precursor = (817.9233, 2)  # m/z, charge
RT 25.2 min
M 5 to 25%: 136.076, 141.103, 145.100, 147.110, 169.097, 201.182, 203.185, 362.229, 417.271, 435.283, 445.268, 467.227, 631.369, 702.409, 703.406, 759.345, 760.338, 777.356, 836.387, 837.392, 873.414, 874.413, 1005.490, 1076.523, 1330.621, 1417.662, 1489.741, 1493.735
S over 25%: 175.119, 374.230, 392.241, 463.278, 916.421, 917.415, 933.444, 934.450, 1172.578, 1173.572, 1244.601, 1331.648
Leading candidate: [iTRAQ8plex]-SAPAAPPGSYQER
Confidence in the match: confident
Chemical formula: C64[13C]7H111N20[15N]O23 | Mass error: -2.8 ppm | Matched intensity: 36% | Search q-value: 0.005 | Protein's organism: Capra hircus | Measured neutral mass: 1633.832 Da | Termini: one end was not made by the enzyme | Stretches of unproven order: P3-A4, P7-E12
Peaks accounted for: {"175.119": "y1", "836.387": "y7", "933.444": "y8", "467.227": "y8 2+", "1172.578": "y11", "392.241": "b1", "463.278": "b2", "631.369": "b4", "702.409": "b5", "916.421": "y8-NH3", "445.268": "b2-H2O", "435.283": "a2", "136.076": "Y immonium"}

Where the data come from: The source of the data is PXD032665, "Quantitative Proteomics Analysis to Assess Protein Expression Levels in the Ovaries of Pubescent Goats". The sample was obtained from Capra hircus. The study compares ovarian protein abundance between prepubertal and pubertal goats of an indigenous breed to find proteins linked to puberty onset. Left ovaries from three prepubertal and three pubertal goats were labelled with iTRAQ, pooled and analysed together by LC-MS/MS. Experimental condition: strain: Anhui white goat; material: ovary; itraq mix: prepubertal and pubertal ovaries. The digest was prepared with trypsin. Mass spectrometer: Q Exactive HF.